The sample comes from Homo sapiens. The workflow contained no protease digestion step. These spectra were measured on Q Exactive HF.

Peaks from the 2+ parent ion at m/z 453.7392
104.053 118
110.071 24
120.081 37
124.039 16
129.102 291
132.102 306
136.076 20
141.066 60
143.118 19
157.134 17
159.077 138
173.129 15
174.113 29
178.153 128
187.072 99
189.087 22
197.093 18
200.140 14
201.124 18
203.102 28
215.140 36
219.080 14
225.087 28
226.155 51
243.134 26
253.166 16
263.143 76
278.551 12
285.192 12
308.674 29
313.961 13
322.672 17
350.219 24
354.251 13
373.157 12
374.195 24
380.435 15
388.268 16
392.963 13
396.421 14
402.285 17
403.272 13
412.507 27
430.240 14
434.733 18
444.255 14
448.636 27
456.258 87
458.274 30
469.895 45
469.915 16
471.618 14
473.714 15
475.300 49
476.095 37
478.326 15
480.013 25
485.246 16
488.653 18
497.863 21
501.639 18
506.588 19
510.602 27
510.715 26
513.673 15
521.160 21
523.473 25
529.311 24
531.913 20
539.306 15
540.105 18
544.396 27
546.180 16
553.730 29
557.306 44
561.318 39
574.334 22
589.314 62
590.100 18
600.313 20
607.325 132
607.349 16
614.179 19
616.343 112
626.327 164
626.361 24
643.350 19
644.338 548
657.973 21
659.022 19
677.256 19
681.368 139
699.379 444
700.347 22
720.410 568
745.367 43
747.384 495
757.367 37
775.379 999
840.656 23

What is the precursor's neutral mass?
905.464 Da, calculated as (m/z − 1.00728) × 2.

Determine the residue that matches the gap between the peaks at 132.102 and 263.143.
Measured gap 131.041 versus residue mass 131.040: a match to methionine (M).

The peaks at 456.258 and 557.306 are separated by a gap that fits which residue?
That is a gap of 101.048, so it matches threonine (T) (residue mass 101.048).

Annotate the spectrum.
- y1, 132.102
- y2, 263.143
- y5, 607.325
- y6, 720.410
- b2, 187.072
- b4, 456.258
- b5, 557.306
- b6, 644.338
- b6^2, 322.672
- b7, 775.379
- y5-H2O, 589.314
- b6-H2O, 626.327
- b7-H2O, 757.367
- a2, 159.077
- a5, 529.311
- a6, 616.343
- a7, 747.384
- TS internal, 189.087
- EL-CO internal, 215.140
- SM internal, 219.080
- EL internal, 243.134
- LRTS internal, 458.274
- immonium M, 104.053

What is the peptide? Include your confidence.
GELRTSML, probability 99%